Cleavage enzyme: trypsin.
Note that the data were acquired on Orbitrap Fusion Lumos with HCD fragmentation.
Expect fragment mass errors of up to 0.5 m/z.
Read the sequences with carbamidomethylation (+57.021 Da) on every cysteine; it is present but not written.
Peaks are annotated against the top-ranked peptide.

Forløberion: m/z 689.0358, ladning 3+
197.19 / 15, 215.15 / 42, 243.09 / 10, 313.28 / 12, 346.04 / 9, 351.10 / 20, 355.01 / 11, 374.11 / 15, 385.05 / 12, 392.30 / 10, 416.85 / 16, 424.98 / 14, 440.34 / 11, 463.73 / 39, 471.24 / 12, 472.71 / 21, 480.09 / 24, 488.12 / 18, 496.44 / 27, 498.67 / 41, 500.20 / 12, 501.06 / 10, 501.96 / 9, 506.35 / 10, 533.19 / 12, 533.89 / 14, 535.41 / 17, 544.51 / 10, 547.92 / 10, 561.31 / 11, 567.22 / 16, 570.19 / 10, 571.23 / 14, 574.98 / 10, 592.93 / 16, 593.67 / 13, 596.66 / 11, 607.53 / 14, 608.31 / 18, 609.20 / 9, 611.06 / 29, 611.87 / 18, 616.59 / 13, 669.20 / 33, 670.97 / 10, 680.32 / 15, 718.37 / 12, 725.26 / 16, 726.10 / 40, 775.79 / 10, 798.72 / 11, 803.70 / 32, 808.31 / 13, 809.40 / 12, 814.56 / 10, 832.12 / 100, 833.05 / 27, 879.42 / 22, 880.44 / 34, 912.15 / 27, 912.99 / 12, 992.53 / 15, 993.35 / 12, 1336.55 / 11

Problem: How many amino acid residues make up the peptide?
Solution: It has 19 residues.

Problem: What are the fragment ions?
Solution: 567.22 [y(5)], 680.32 [y(6)], 808.31 [y(7)], 879.42 [y(8)], 992.53 [y(9)], 1336.55 [y(12)], 669.20 [y(12)++], 725.26 [y(13)++], 803.70 [y(15)++], 832.12 [y(16)++], 912.15 [y(17)++], 243.09 [b(2)], 593.67 [b(11)++], 385.05 [b(3)-H2O], 880.44 [b(17)-H2O++], 215.15 [a(2)], 440.34 [y(8)++ or y(12)-H2O+++], 993.35 [y(9) isotope]

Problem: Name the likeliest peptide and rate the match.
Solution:
1. ELCGGVISEQIAQLAAHLR 0.99